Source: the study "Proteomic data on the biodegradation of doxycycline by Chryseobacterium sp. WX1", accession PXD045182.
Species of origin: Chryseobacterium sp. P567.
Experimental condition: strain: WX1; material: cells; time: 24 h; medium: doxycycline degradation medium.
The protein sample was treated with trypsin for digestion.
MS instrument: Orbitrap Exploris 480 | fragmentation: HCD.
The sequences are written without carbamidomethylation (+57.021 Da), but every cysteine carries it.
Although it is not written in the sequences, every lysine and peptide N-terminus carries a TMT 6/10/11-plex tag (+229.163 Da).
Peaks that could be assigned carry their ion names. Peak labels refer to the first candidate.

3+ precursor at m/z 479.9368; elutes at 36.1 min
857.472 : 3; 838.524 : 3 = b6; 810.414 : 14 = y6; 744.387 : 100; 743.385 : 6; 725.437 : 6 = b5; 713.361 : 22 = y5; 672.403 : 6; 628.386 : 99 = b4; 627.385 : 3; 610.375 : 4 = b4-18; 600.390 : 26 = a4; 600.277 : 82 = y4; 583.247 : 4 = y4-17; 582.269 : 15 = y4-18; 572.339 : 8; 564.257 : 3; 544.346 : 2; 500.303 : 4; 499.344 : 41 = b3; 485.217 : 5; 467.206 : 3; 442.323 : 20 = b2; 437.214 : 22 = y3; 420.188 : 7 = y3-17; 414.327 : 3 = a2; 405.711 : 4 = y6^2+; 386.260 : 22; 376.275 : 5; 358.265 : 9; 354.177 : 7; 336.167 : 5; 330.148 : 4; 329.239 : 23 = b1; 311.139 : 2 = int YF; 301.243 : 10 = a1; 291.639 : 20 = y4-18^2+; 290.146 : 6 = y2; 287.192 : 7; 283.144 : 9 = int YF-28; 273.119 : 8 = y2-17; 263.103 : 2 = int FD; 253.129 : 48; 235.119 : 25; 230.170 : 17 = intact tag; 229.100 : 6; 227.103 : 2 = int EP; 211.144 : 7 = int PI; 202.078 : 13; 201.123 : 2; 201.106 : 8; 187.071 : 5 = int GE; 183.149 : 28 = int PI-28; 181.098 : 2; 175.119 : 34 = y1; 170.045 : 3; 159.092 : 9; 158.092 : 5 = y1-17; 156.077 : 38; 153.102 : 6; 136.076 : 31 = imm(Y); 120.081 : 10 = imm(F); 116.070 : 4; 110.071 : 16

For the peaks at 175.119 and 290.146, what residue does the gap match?
The spacing of 115.027 matches aspartate (D), whose residue mass is 115.027.

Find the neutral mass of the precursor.
First m/z − 1.00728, then × 3: 1436.789 Da.

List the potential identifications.
VLGEPIYFDR (almost certain, 99%)

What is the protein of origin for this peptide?
VWA domain-containing protein (EU348_11680, A0A411DND8, Chryseobacterium indologenes), residues 315 to 324 (not unique: other genes encoding it, 3).

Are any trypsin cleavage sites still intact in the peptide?
None were missed.

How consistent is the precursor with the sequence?
Theoretical m/z 479.9362; mass error +1.3 ppm.

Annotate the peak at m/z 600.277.
What appears at m/z 600.277 is y4, namely the last 4 residues (YFDR), charge 1+.